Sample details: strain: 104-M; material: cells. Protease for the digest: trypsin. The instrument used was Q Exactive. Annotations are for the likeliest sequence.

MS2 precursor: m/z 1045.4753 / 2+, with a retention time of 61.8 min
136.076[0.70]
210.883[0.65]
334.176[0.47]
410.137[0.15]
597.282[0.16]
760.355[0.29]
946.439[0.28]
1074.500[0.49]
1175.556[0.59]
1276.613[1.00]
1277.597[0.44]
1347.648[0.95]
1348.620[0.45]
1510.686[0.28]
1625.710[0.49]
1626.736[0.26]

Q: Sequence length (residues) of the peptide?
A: 17 residues long.

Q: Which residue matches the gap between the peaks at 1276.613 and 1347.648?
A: The separation is 71.035, consistent with alanine (A) at residue mass 71.037.

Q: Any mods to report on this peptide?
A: The answer is no.

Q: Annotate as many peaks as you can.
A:
Imm-Y: 136.076
b3: 334.176
YMD internal: 410.137
y4: 597.282
y5: 760.355
y7: 946.439
y8: 1074.500
y9: 1175.556
y10: 1276.613
y11: 1347.648
y12: 1510.686
y13: 1625.710

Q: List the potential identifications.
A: LGYMDYATTQSVYQMYR
Conf.: 99%

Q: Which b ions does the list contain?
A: b3.

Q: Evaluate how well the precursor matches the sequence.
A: By calculation the m/z is 1045.4715, which means an error of +3.6 ppm.

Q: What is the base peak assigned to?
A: It is y10 at m/z 1276.613: the last 10 residues (TTQSVYQMYR), charge 1+.

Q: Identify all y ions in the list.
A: y4, y5, y7, y8, y9, y10, y11, y12 and y13.